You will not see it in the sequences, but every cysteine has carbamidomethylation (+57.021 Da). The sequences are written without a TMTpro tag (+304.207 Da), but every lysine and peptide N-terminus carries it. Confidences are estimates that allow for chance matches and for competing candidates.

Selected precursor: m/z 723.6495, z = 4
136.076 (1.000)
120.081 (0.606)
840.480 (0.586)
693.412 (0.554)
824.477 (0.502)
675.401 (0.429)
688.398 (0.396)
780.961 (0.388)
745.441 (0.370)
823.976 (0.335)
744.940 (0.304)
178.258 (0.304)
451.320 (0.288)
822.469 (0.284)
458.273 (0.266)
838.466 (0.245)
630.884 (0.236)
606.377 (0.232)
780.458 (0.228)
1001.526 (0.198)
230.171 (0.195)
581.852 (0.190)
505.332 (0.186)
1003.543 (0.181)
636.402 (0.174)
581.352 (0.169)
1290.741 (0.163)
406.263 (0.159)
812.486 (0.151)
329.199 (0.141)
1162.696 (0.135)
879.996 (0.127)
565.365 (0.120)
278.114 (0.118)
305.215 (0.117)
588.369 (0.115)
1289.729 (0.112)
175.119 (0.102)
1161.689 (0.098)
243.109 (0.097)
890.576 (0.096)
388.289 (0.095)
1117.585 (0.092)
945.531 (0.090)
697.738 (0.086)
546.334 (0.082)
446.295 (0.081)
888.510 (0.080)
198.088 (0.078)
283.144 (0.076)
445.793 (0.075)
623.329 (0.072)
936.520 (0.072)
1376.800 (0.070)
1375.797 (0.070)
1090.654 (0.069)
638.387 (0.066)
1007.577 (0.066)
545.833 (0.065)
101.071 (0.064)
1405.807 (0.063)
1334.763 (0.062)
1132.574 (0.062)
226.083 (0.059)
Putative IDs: {"TVTSFYNQSAIDVAAEKPSVR": "high"}
Molecular formula: C116[13C]14H209N29[15N]4O40 | Calculated mass: 2890.5686 Da | Cleavages seen: 17 of 20 | Neutral mass: 2890.569 Da
Peak labels:
Q immonium: 101.071
F immonium: 120.081
Y immonium: 136.076
y1: 175.119
int NQ: 243.109
int YN: 278.114
intact tag: 305.215
b1: 406.263
y5(2+): 445.793
y5(2+) M+1: 446.295
y4: 458.273
b2: 505.332
y7(2+): 545.833
y7(2+) M+1: 546.334
y8(2+): 581.352
y8(2+) M+1: 581.852
b3-H2O: 588.369
b3: 606.377
y9(2+): 630.884
b4-H2O: 675.401
y10(2+): 688.398
b4: 693.412
y11(2+): 744.940
y11(2+) M+1: 745.441
y12(2+): 780.458
y12(2+) M+1: 780.961
a5: 812.486
b5-H2O: 822.469
y13(2+): 823.976
y13(2+) M+1: 824.477
b5: 840.480
y5: 890.576
y15-NH3(2+): 936.520
b6: 1003.543
y7: 1090.654
b7: 1117.585
y8: 1161.689
y8 M+1: 1162.696
y10: 1375.797
y10 M+1: 1376.800

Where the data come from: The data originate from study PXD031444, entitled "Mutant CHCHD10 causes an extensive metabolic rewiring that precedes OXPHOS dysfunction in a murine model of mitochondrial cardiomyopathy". Sample: Mus musculus. Conditions of this sample: material: heart. Digestion was done with trypsin. Instrument: Orbitrap Fusion Lumos (fragmentation by HCD).